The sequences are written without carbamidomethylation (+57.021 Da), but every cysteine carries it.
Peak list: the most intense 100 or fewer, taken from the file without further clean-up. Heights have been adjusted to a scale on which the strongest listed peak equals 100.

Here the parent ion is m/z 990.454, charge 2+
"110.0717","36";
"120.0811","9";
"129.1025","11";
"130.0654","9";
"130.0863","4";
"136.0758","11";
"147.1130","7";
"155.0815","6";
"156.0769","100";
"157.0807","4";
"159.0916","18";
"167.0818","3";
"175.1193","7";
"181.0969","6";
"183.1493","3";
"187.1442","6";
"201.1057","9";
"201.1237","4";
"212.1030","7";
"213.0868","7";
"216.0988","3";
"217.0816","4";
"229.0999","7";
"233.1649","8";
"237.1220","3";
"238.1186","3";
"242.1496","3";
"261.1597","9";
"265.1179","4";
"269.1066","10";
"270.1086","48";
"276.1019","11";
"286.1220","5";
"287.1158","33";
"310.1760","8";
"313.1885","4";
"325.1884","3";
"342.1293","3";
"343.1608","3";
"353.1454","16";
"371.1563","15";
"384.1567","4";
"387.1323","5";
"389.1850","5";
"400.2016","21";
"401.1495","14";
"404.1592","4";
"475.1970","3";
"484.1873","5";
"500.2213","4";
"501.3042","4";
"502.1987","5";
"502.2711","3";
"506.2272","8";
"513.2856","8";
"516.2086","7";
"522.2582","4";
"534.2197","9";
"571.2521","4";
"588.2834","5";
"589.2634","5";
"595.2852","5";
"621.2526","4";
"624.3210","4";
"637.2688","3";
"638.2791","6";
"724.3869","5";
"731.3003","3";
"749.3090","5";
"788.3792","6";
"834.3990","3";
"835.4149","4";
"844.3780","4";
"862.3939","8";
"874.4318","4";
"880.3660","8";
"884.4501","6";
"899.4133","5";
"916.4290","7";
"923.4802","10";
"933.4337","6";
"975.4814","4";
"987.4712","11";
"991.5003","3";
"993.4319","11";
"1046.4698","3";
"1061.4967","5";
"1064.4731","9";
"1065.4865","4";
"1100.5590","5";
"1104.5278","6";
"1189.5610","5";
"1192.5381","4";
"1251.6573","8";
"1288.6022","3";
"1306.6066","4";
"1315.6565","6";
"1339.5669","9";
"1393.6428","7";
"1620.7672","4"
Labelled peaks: 156.0769: y1; 287.1158: y2; 400.2016: y3; 513.2856: y4; 788.3792: y6; 916.4290: y7; 987.4712: y8; 1100.5590: y9; 1315.6565: y11; 229.0999: b2; 286.1220: b3; 401.1495: b4; 502.1987: b5; 993.4319: b9; 1064.4731: b10; 1192.5381: b11; 1339.5669: b12; 269.1066: y2-H2O; 624.3210: y5-NH3; 899.4133: y7-NH3; 923.4802: y8-CH4SO; 1251.6573: y11-CH4SO; 484.1873: b5-H2O; 1046.4698: b10-H2O; 201.1057: a2; 155.0815: int(PG); 216.0988: int(SQ); 217.0816: int(DT); 237.1220: int(TY-CO); 242.1496: int(QL); 265.1179: int(TY); 270.1086: int(PGD); 276.1019: int(QM(ox)); 313.1885: int(QLA); 371.1563: int(PGDT); 389.1850: int(M(ox)QI); 404.1592: int(QM(ox)Q); 475.1970: int(AQM(ox)Q); 502.2711: int(M(ox)QIL); 534.2197: int(PGDTY); 621.2526: int(PGDTYS); 110.0717: imm. H; 136.0758: imm. Y; 157.0807: y1 isotope
Best match: MPGDTYSQLAQM(ox)QILMH (secure, 99%)
Elemental formula: C84H134N22O27S3 | Explained intensity: 60% | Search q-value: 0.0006

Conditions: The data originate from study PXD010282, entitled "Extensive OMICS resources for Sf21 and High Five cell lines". Organisms in this study: Spodoptera frugiperda and Trichoplusia ni. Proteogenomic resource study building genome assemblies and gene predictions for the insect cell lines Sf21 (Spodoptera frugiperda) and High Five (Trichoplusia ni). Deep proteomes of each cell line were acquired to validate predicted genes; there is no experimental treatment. Sample conditions: strain: Sf21; material: cells; extract: tryptic peptides, high pH reversed-phase prefractionated; method: MaxQuant Andromeda peak list, HCD FTMS. Proteins were proteolysed with trypsin. The peak lists were processed by MaxQuant, which moves fragments of known charge to their 1+ m/z.